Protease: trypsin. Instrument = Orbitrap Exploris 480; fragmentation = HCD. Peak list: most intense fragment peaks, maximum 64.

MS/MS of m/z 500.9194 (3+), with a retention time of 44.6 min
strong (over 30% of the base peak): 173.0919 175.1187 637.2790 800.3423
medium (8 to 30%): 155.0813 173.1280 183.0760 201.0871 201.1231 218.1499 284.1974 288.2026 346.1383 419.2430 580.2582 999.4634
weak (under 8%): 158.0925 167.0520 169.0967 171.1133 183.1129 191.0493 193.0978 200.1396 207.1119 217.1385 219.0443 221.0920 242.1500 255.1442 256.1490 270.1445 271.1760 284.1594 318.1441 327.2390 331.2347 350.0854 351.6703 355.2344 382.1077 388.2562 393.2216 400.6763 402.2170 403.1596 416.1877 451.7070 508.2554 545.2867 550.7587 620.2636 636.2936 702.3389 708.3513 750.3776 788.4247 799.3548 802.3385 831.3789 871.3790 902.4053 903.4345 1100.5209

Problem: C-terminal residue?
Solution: Arginine, i.e. R.

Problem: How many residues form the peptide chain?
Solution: 13 residues long.

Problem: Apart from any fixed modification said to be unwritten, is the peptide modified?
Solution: Yes. What should be reported: carbamidomethylation on H9.

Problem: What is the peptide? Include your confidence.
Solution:
- VTSLTPAEH[Carbamidomethyl]DAFR - 0.90

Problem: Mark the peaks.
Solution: {"175.1187": "y1", "393.2216": "y3", "508.2554": "y4", "702.3389": "y5", "351.6703": "y5 2+", "831.3789": "y6", "416.1877": "y6 2+", "902.4053": "y7", "451.7070": "y7 2+", "999.4634": "y8", "1100.5209": "y9", "550.7587": "y9 2+", "201.1231": "b2", "158.0925": "y1-NH3", "183.1129": "b2-H2O", "270.1445": "b3-H2O", "173.1280": "a2"}